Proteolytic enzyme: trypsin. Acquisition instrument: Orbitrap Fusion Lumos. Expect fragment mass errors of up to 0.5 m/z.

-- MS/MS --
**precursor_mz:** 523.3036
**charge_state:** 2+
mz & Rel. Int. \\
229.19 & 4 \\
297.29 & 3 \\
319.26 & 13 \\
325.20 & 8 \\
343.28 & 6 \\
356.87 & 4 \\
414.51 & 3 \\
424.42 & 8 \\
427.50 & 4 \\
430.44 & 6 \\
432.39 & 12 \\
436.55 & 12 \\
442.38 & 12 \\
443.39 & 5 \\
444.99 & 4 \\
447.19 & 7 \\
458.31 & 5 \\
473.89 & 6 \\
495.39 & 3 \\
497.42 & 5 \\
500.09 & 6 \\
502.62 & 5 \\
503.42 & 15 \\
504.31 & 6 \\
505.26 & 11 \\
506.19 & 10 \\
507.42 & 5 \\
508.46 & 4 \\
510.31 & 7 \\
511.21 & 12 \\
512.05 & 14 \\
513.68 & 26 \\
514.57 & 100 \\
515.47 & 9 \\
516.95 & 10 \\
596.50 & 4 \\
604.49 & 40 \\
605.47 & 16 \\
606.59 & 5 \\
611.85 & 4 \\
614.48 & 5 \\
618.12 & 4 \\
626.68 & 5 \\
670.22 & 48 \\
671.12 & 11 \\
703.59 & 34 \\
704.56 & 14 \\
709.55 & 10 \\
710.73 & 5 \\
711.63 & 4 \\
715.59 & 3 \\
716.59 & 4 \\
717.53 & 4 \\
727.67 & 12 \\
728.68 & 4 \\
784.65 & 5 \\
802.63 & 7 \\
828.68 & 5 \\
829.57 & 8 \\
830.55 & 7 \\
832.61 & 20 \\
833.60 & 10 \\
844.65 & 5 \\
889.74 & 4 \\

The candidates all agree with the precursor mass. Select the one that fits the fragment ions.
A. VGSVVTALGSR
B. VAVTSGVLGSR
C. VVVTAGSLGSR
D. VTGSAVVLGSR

Option A.

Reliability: 0.99
Fragment ions: 319.26: y3+; 343.28: b4+; 424.42: b5-H2O+; 432.39: y4+; 442.38: b5+; 443.39: b5+ iso1; 473.89: y10++; 503.42: y5+; 504.31: y5+ iso1; 514.57: precursor-H2O++; 596.50: b7-H2O+; 604.49: y6+; 605.47: y6+ iso1; 614.48: b7+; 703.59: y7+; 704.56: y7+ iso1; 709.55: b8-H2O+; 710.73: b8-H2O+ iso1; 727.67: b8+; 728.68: b8+ iso1; 802.63: y8+